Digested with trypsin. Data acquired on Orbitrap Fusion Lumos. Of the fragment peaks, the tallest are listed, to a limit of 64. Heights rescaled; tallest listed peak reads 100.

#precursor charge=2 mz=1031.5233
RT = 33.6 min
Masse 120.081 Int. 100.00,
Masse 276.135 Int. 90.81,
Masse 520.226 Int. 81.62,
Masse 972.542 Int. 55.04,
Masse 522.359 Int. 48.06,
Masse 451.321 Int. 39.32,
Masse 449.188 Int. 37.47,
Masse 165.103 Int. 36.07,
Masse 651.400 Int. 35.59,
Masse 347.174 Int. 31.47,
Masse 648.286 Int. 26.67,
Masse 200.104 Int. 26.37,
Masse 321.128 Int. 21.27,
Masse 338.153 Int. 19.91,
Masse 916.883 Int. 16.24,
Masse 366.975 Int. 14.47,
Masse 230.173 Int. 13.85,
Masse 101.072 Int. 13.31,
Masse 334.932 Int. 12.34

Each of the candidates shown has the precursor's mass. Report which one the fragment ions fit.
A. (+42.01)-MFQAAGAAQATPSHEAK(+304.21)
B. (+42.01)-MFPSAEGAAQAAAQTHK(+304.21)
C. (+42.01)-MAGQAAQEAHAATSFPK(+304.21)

A
Ion matches (b and y): 8 for A, 2 for B and 1 for C.

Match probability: 99%
Annotated peaks:
ion	m/z
y1+	451.321
y2+	522.359
y3+	651.400
y6+	972.542
b2+	321.128
b3+	449.188
b4+	520.226
b6+	648.286
int QA	200.104
int FQ	276.135
int FQA	347.174
immonium Q	101.072
immonium F	120.081